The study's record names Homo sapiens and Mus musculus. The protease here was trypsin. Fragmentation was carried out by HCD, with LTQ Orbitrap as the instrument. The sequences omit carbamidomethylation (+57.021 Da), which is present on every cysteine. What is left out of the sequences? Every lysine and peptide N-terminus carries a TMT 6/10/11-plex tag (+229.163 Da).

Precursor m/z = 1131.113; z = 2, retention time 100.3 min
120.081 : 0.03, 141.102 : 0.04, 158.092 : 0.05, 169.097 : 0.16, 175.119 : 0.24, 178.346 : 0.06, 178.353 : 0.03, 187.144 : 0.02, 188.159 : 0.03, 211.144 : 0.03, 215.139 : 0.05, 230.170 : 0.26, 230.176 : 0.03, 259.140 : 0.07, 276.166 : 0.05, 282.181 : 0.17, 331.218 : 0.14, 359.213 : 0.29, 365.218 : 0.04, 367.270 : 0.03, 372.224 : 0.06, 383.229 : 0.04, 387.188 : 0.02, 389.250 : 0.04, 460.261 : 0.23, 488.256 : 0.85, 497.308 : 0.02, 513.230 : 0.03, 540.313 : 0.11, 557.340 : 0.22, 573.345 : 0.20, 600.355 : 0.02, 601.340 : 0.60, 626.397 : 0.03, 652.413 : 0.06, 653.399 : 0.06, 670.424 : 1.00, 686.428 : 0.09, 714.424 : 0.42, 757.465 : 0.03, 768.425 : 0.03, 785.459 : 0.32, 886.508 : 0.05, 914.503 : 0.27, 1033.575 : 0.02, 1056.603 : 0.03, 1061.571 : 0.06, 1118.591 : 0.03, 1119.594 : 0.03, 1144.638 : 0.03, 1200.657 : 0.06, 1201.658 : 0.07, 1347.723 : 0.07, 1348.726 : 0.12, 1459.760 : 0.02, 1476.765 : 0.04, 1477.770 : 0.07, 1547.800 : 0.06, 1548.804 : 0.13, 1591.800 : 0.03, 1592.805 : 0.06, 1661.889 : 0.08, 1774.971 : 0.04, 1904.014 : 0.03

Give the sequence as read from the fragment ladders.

Precursor (2+) at m/z 1131.113: neutral mass 2260.211 Da.

With water plus a proton (19.018) as the starting point, the y ladder from the C-terminus reads:
y1 175.119: +156.101 = R
y2 276.166: +101.047 = T
y3 389.250: +113.084 = L/I
y5 557.340: +168.090 = a gap that could be A + P
y6 670.424: +113.084 = L/I
y? 1056.603: +386.179 = an unread stretch
y? 1200.657: +144.054 = a gap that could be G + S
y? 1347.723: +147.066 = F
y? 1547.800: +200.077 = a gap that could be A + E
Interval from the last y ion to the full peptide (MH+): 713.42 = an unread stretch

The b ions, taken from the N-terminus, build up from a proton (1.007):
b1 359.213: +358.206 = E with the terminal +229.16
b2 488.256: +129.043 = E
b3 601.340: +113.084 = L/I
b4 714.424: +113.084 = L/I
b5 785.459: +71.035 = A
b6 914.503: +129.044 = E
b7 1061.571: +147.068 = F
b8 1118.591: +57.020 = G
b? 1476.765: +358.174 = an unread stretch
b? 1591.800: +115.035 = D

Between the cleavages of b 1118.591 and y 1056.603, by the precursor mass: 87.03 = S
Between the cleavages of b 1476.765 and y 1056.603, by the precursor mass: 271.14 = a gap that could be D + R

These steps get as far as EELLAEFGS{271.14}DL{168.090}LTR, leaving the gaps open. L stands for leucine or isoleucine, which have the same mass.

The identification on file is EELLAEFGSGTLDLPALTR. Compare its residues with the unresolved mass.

271.14 Da is GTL, whose residues add up to 271.153.
168.090 Da is PA, whose residues add up to 168.090.
Whole peptide: calculated 2260.215 Da, measured 2260.211.

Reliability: confident, 99%
Assignments:
ion	m/z
y6	670.424
b2	488.256
b3	601.340
b4	714.424
b5	785.459
b1	359.213
b6	914.503
cleaved tag	230.170
y1	175.119
a2	460.261
y5	557.340
a3	573.345
LPA internal	282.181
PA internal	169.097
a1	331.218
y13 iso1	1348.726
y5-NH3	540.313
a4	686.428
y13	1347.723
y2-NH3	259.140
y12 iso1	1201.658
b12 iso1	1477.770
y12	1200.657
y6-NH3	653.399
b7	1061.571
y6-H2O	652.413
y15	1547.800
b13 iso1	1592.805
y3-NH3	372.224
y2	276.166
TL internal	215.139
a6	886.508
y1-NH3	158.092
b12	1476.765
PALT internal	383.229
PA-CO internal	141.102
y3	389.250
LP internal	211.144
b8 iso1	1119.594
imm(F)	120.081
y10	1056.603
a5	757.465
b13	1591.800
b8	1118.591
y7-NH3	768.425
a7	1033.575
TL-CO internal	187.144
GTLD internal	387.188